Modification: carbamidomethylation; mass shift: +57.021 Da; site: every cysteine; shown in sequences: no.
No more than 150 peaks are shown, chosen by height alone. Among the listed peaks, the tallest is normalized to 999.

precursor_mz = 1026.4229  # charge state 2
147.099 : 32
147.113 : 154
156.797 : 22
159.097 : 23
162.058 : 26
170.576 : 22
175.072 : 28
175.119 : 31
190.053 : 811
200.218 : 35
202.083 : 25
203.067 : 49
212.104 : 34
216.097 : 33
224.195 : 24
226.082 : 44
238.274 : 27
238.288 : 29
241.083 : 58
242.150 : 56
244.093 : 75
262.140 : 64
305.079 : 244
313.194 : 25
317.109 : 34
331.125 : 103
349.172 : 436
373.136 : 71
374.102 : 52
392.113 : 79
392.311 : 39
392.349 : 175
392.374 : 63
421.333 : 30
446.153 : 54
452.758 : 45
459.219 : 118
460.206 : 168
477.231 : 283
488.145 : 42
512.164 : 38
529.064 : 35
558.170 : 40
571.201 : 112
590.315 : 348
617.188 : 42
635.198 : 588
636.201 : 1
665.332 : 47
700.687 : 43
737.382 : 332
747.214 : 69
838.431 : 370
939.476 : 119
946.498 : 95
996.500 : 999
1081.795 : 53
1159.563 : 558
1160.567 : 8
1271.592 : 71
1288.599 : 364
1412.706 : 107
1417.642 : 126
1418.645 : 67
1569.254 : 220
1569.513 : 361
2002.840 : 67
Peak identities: 147.11: y1, 162.06: a1, 175.07: int(DS-28), 190.05: b1, 202.08: int(SN), 203.07: int(DS), 216.10: int(QS), 226.08: int(NE-18), 241.08: b2-64, 242.15: int(LQ), 244.09: int(NE), 262.14: y2, 305.08: b2, 317.11: int(DSN), 331.13: int(SNE), 349.17: y3, 373.14: int(NEE), 374.10: b3-18, 392.11: b3, 446.15: int(DSNE), 459.22: y4-18, 460.21: y4-17, 477.23: y4, 488.15: b4-18, 571.20: b5-64, 590.32: y5, 617.19: b5-18, 635.20: b5, 636.20: b5 iso1, 737.38: y6, 747.21: b6-17, 838.43: y7, 939.48: y8, 996.50: y9, 1159.56: y10, 1160.57: y10 iso1, 1288.60: y11, 1417.64: y12, 1418.65: y12 iso1
Hits:
1) (ac)-M(ox)DSNEEEYGTTFLQSDK | 99%
Precursor mass error: -0.0 ppm
Backbone bonds with an ion: 15 of 16
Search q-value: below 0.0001
Protein: Amino acid transporter (A0A3Q0KCR1)
Residues: 1-17
Organism: Schistosoma mansoni
Neutral mass: 2050.831 Da
Order not fixed by the main ion series: N4-E5

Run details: Source species: Schistosoma mansoni. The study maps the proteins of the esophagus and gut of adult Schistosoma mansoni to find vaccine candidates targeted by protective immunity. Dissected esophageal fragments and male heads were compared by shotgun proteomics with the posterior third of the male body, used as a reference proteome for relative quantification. Sample details: material: esophageal fragment; time: adult, 45 days after mouse infection. Digestion: trypsin.